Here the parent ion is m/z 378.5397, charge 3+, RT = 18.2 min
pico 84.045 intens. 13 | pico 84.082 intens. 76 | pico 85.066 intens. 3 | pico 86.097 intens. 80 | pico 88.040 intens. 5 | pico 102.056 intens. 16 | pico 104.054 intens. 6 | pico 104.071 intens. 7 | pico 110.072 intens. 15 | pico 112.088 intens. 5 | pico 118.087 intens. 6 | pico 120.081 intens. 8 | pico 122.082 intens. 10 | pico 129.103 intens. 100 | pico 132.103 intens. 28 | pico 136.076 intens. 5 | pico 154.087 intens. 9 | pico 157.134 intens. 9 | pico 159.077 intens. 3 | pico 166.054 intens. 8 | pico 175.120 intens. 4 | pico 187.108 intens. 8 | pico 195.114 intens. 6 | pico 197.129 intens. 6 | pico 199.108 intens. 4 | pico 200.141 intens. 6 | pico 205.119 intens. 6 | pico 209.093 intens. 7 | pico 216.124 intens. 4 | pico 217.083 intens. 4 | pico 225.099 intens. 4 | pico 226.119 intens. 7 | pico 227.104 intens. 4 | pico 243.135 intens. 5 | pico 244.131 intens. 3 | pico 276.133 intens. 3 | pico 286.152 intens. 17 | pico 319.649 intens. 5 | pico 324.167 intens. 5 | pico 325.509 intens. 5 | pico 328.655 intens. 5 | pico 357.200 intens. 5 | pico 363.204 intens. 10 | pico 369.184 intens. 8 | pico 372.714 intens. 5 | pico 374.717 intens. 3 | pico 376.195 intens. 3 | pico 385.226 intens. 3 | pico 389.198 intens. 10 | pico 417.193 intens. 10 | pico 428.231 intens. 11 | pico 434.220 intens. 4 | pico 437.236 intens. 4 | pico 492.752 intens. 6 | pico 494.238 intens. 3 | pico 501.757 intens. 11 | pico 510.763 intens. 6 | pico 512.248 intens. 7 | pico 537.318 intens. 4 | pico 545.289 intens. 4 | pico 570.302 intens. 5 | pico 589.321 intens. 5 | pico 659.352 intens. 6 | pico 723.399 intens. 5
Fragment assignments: 132.103: y1 +L; 589.321: y5; 286.152: b2 +RE; 417.193: b3 +M; 545.289: b4 +K; 372.714: b6 2+ +AK; 437.236: b7 2+ +E; 501.757: b8 2+ +E; 243.135: y2-H2O; 428.231: b7-H2O 2+; 492.752: b8-H2O 2+; 389.198: a3; 84.045: immonium E-H2O; 84.082: immonium K-NH3; 86.097: immonium L/I; 102.056: immonium E; 104.054: immonium M; 112.088: immonium R-NH3
Call: REMKAKEEL
Conf.: confident, 99%
Other possibilities: none found
Mods: none
Theoretical neutral mass: 1132.5910 Da
Intensity explained: 47%
Bonds covered: 6 of 8
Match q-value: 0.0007
From protein: TATA element modulatory factor (TMF1, P82094)

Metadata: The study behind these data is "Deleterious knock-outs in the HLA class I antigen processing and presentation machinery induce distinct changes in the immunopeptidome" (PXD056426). The origin of the sample is Homo sapiens. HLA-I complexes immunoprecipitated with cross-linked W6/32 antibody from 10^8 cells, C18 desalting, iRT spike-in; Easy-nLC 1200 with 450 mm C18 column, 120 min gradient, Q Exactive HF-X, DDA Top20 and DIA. Sample details: strain: HAP1; material: cultured cells; extract: HLA class I immunopeptides (W6/32 immunoprecipitation). Enzyme: none (no digestion step). The fragmentation method was HCD.